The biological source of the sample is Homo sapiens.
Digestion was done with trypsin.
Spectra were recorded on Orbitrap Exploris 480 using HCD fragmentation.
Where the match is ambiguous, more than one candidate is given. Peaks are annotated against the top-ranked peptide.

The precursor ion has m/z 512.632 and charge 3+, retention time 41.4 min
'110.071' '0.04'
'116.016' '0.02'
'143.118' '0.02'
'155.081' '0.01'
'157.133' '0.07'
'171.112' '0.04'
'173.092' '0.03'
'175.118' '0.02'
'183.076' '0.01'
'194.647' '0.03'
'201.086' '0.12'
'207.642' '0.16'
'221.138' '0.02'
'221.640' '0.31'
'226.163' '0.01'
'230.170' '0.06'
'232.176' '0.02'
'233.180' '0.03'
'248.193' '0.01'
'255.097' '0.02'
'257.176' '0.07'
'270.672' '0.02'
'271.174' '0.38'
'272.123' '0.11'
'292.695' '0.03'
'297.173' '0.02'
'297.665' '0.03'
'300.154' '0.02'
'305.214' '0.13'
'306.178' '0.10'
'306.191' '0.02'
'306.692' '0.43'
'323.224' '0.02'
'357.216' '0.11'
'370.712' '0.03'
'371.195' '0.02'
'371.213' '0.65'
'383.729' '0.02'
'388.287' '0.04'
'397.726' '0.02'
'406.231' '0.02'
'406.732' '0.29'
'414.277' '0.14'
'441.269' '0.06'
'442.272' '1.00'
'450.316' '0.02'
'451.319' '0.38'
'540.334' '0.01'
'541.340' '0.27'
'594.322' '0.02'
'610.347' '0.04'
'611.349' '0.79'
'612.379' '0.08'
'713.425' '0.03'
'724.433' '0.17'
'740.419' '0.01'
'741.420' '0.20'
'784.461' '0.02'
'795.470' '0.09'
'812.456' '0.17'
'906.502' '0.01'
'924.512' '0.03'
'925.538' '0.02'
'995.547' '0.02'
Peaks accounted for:
- 451.319: y1+ +K[+304.2071]
- 226.163: y1++
- 611.349: y2+ +C[+57.0215]
- 306.178: y2++
- 724.433: y3+ +I
- 795.470: y4+ +A
- 924.512: y5+ +E
- 995.547: y6+ +A
- 442.272: b1+ +[+304.2071]-H
- 221.640: b1++
- 541.340: b2+ +V
- 271.174: b2++
- 612.379: b3+ +A
- 306.692: b3++
- 741.420: b4+ +E
- 371.213: b4++
- 812.456: b5+ +A
- 406.732: b5++
- 925.538: b6+ +I
- 594.322: y2-NH3+
- 297.665: y2-NH3++
- 906.502: y5-H2O+
- 397.726: b5-H2O++
- 414.277: a1+
- 713.425: a4+
- 784.461: a5+
- 143.118: int VA-CO
- 171.112: int VA
- 173.092: int AE-CO
- 183.076: int AE-H2O
- 201.086: int AE
- 272.123: int AEA
- 300.154: int VAE
- 110.071: imm(H)
- 305.214: intact tag
Proposed peptide: [+304.2071]-HVAEAIC[+57.0215]K[+304.2071] [confident]
PTMs: a TMTpro tag on the N-terminus, carbamidomethylation on C7 and a TMTpro tag on K8
Molecular formula: C55[13C]14H116N14[15N]4O18S
Matched intensity: 86%
Protein: Apolipoprotein B-100 (APOB, P04114)
Position in protein: 255-262
Protein's organism: Homo sapiens
Observed mass: 1534.874 Da
Order not fixed by the main ion series: none